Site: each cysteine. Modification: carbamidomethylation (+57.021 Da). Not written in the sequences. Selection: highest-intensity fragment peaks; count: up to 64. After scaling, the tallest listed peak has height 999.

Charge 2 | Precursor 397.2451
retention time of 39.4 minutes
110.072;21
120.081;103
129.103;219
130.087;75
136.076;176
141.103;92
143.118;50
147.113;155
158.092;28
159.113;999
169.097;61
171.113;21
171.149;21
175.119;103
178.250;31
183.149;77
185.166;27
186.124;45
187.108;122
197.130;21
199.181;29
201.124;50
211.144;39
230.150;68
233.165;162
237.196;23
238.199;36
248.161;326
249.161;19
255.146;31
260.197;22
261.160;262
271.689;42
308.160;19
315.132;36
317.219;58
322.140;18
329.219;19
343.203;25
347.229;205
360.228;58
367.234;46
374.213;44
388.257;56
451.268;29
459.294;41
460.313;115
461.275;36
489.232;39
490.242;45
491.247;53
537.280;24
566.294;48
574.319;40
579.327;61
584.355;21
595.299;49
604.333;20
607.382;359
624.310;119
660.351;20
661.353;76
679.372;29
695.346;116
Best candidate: SVFLVTK
Match confidence: confident, 99%
Elemental formula: C38H64N8O10 | Calculated monoisotopic mass: 792.4745 Da | Mass error: +1.4 ppm | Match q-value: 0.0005 | Protein match: Short-chain dehydrogenase/reductase SDR (Moth_0426, Q2RLD2) | Neutral mass: 792.476 Da | Order taken from the database: S1-V2
Explained peaks:
m/z 147.113: y(1)
m/z 248.161: y(2)
m/z 347.229: y(3)
m/z 460.313: y(4)
m/z 607.382: y(5)
m/z 187.108: b(2)
m/z 129.103: y(1)-H2O
m/z 130.087: y(1)-NH3
m/z 230.150: y(2)-H2O
m/z 329.219: y(3)-H2O
m/z 169.097: b(2)-H2O
m/z 159.113: a(2)
m/z 201.124: VT internal
m/z 233.165: FL-CO internal
m/z 261.160: FL internal
m/z 360.228: VFL internal
m/z 459.294: VFLV internal
m/z 461.275: FLVT internal
m/z 120.081: F immonium

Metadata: Organism: Moorella thermoacetica ATCC 39073. Sample details: strain: ATCC 39073. Protein digestion was performed with trypsin. Fragmentation by HCD; spectra measured on Orbitrap Fusion Lumos.